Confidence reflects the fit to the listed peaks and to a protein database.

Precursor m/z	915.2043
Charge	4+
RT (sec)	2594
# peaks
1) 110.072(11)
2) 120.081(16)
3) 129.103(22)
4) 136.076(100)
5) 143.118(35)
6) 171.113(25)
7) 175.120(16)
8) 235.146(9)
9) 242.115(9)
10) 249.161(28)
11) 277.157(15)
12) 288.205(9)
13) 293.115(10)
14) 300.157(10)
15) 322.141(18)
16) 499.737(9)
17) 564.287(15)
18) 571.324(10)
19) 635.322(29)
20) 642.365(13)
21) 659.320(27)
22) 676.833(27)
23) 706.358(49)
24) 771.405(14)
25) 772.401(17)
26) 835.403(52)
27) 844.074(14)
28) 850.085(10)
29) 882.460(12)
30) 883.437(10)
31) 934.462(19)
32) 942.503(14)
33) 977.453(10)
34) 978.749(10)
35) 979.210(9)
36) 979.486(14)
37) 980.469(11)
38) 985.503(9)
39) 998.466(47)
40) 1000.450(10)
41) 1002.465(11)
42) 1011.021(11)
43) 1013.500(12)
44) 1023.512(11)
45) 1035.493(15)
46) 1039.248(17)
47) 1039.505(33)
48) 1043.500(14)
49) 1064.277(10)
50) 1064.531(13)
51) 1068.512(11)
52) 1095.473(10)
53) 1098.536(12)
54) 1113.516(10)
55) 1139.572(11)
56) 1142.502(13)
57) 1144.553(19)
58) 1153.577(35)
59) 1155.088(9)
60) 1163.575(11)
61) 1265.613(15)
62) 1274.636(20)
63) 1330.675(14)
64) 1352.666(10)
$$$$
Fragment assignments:
  175.120 y1 +R
  288.205 y2 +L
  564.287 y4 +M(+15.99)E
  635.322 y5 +A
  706.358 y6 +A
  835.403 y7 +E
  998.466 y8 +Y
  499.737 y8^2+
  1352.666 y12
  676.833 y12^2+
  171.113 b2 +AV
  300.157 b3 +E
  882.460 b8
  1013.500 b9 +M
  1153.577 b22^2+
  1330.675 b26^2+
  571.324 y5-CH4SO
  642.365 y6-CH4SO
  771.405 y7-CH4SO
  980.469 y8-H2O
  1144.553 b22-H2O^2+
  1265.613 b25-NH3^2+
  143.118 a2
  985.503 a9
  242.115 internal-PGS
  249.161 internal-LY-CO
  277.157 internal-LY
  293.115 internal-YE
  110.072 Imm-H
  120.081 Imm-F
  136.076 Imm-Y
Leading candidate: AVEANIFHMGEEDLGKHGIGSLPGSLYEAAM(+15.99)ELR (0.90)
Chemical formula: C159H249N43O52S2
Intensity explained: 60%
Cleavages seen: 12 of 33
Species: Nitratidesulfovibrio vulgaris
Neutral mass: 3656.788 Da
Order not fixed by the main ion series: A1-V2, A4-H8, G10-L22, P23-L26, M31-E32

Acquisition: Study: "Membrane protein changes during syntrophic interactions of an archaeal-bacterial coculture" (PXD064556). Species listed for the study: Nitratidesulfovibrio vulgaris str. Hildenborough and Methanococcus maripaludis S2. The proteins underwent trypsin digestion. Fragmentation: HCD; instrument: Orbitrap Exploris 480.